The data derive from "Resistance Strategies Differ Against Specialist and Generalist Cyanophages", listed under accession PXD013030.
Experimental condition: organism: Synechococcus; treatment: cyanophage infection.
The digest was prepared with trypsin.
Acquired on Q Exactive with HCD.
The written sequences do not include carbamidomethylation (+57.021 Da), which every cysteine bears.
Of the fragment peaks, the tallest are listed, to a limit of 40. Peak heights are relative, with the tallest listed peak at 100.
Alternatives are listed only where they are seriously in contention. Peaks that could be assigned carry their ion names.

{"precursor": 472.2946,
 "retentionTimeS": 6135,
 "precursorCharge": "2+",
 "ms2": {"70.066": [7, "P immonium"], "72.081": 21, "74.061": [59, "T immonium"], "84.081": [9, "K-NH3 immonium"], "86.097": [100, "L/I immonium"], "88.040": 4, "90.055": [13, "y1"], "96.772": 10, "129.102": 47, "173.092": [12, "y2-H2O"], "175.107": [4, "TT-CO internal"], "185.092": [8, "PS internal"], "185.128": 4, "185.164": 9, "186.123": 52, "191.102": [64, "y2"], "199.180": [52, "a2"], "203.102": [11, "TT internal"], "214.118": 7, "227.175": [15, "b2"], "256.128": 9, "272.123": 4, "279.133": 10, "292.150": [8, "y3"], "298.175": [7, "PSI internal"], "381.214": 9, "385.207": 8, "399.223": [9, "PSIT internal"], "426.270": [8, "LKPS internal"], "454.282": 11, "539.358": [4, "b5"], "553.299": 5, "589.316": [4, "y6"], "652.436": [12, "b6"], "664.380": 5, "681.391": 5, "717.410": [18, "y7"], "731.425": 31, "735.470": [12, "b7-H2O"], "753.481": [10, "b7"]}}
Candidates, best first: {"LLKPSITTA": 0.99}
Modified residues: none
Chemical formula: C43H78N10O13
Monoisotopic mass: 942.5750 Da
Mass error: -0.4 ppm
Matched intensity: 64%
Backbone bonds with an ion: 6 of 8
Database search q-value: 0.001
Observed mass: 942.575 Da
Order taken from the database: P4-S5